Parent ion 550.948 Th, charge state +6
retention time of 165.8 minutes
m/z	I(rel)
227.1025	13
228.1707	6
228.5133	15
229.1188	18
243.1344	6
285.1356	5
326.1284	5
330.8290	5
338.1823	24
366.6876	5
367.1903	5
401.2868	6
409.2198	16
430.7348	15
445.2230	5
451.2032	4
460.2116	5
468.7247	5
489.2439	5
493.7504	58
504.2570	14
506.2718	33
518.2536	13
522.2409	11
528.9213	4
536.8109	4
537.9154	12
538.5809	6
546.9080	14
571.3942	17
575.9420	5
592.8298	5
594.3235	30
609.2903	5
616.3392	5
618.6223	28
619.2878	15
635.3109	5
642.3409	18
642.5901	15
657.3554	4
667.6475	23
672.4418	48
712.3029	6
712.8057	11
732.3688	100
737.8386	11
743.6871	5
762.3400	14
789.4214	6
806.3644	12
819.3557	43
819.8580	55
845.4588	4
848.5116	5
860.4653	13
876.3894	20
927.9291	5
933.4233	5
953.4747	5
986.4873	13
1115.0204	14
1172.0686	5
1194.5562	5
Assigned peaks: {"227.1025": "internal-PE", "228.1707": "internal-VK", "229.1188": "internal-LD", "243.1344": "internal-LE", "285.1356": "internal-FH", "338.1823": "y2", "366.6876": "y6^2", "409.2198": "y3", "430.7348": "y7^2", "451.2032": "b5", "489.2439": "y4-17", "506.2718": "y4", "518.2536": "b11^2", "522.2409": "b6", "536.8109": "y9^2", "537.9154": "b15^3", "594.3235": "y10^2", "618.6223": "b17^3", "635.3109": "y5", "667.6475": "b18^3", "732.3688": "y6", "737.8386": "b14^2", "743.6871": "b20^3", "806.3644": "b15^2", "845.4588": "y14^2", "860.4653": "y7", "1115.0204": "b20^2"}
Putative IDs:
1) AQGHGAKGDNVYEFHLEFLDLVKPEPAYR (99%)
Modifications: none
Molecular formula: C151H222N40O44
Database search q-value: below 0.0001
Taxon: Mus musculus

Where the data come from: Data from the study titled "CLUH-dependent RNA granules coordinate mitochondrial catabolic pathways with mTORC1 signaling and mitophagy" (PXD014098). Organism: Mus musculus. Sample conditions: material: primary hepatocytes; genotype: liver-specific Cluh knockout. Protein digestion was performed with trypsin. Recorded with HCD fragmentation (instrument: Q Exactive).